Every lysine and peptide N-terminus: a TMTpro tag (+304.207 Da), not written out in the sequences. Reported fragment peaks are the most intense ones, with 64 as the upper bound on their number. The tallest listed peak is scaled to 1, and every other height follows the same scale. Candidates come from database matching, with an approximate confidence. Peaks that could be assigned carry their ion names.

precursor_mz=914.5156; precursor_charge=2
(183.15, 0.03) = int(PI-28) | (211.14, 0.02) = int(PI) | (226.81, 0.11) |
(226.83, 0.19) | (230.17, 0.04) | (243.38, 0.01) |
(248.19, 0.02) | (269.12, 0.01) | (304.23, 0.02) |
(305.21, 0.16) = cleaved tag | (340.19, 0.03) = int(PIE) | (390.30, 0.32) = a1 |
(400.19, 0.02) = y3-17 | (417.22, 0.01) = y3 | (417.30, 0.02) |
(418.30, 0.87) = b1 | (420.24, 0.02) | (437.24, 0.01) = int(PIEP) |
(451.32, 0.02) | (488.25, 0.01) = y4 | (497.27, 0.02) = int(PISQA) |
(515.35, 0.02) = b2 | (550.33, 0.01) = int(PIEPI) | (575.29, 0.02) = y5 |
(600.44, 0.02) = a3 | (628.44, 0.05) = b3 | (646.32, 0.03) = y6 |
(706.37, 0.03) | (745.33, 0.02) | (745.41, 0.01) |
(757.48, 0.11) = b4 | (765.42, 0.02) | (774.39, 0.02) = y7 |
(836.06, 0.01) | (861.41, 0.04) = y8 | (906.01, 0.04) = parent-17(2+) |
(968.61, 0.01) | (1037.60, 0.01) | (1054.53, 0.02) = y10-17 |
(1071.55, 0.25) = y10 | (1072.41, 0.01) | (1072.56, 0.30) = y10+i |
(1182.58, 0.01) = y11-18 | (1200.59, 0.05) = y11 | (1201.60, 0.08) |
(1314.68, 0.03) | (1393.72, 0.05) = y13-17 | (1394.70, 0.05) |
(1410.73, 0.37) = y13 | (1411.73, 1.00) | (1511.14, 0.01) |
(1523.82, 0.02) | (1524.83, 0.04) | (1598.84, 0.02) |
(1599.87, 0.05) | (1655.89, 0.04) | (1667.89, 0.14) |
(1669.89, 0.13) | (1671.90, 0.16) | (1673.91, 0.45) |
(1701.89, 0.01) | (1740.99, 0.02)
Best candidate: LPIEPISQASANQR 99%
Chemical formula: C73[13C]7H135N21[15N]2O25
Calculated monoisotopic mass: 1827.0175 Da
Error: -0.5 ppm
Cleavages seen: 10 of 13
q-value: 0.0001
Residues whose order the peaks leave open: P5-I6, N12-R14

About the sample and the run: Digestion of the proteins employed trypsin. Mass spectrometer used: Orbitrap Fusion Lumos.